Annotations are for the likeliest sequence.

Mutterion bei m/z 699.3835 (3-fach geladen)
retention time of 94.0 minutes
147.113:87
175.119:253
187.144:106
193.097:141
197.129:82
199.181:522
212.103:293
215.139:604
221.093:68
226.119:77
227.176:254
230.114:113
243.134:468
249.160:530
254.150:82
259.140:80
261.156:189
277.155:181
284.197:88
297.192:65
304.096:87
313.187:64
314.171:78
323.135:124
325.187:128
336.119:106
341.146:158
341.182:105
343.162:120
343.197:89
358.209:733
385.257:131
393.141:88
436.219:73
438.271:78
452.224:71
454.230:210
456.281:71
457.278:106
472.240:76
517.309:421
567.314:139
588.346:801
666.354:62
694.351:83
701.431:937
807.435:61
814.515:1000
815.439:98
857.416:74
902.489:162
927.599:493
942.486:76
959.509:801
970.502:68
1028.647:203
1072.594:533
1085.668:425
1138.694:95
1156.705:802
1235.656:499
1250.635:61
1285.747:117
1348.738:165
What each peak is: 147.113 y1 +K; 261.156 y2 +N; 358.209 y3 +P; 457.278 y4 +V; 343.197 y6²⁺ +DI; 277.155 b2 +LY; 857.416 b7; 970.502 b8 +L; 341.182 y3-NH3; 249.160 a2
Sequence: LYELSNHLLTINDIVPNK
Certainty: high
Mods: none
Elemental formula: C95H154N24O29
Mass error: -1.3 ppm
Matched intensity: 14%
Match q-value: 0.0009
Neutral mass: 2095.129 Da
Apparently also in the isolation window: IEAGTLLIAGAITR, charge 2, m/z 699.92; its peaks: 175.119 y1; 243.134 b2; 314.171 b3; 472.240 b5; 517.309 y5; 588.346 y6; 701.431 y7; 814.515 y8; 927.599 y9; 1028.647 y10; 1085.668 y11; 1156.705 y12; 1285.747 y13

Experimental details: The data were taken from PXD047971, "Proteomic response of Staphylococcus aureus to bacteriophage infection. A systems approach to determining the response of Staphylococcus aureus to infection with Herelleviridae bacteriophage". The sample material stems from Staphylococcus aureus. Experimental condition: strain: SA191REV (sequence type 239); material: cells; medium: LB. Enzymatic digestion was performed using trypsin. The peptides were measured on Q Exactive HF.